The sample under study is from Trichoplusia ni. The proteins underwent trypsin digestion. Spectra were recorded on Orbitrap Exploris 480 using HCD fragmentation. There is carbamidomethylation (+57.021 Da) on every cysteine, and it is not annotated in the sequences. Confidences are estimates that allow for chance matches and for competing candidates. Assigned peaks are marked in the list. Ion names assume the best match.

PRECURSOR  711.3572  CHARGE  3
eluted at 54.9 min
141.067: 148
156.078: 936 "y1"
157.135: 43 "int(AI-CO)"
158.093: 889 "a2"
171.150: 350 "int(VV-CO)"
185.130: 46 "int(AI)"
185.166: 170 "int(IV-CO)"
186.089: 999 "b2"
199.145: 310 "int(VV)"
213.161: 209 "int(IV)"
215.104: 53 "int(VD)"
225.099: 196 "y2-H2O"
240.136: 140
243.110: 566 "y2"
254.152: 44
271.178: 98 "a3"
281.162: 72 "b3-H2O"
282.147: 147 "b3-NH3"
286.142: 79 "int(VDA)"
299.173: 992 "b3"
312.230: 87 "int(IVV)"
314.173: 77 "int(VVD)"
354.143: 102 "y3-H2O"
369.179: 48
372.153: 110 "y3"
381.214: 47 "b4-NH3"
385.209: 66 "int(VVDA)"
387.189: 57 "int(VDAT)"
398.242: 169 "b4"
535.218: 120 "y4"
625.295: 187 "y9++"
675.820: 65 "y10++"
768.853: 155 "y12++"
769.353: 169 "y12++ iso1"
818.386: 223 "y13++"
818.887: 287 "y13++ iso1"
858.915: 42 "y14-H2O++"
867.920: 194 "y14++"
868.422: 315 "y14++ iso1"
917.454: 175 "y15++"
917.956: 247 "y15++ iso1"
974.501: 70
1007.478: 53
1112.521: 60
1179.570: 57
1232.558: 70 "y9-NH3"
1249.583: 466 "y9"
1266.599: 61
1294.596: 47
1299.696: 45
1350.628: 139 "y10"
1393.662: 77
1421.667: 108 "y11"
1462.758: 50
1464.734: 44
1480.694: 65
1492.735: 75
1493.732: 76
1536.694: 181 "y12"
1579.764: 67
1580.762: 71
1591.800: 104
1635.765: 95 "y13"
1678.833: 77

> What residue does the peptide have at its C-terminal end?
Histidine (H)

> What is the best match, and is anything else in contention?
* NAIVVVDATPFRQWYESH [confident]

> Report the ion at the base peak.
What appears at m/z 186.089 is b2, namely the first 2 residues (NA), charge 1+.

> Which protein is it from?
40S ribosomal protein S8 (LOC113492883, A0A7E5VDR6), residues 99 to 116 (other genes whose proteins hold it: 1).

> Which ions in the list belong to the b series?
b2, b3 and b4.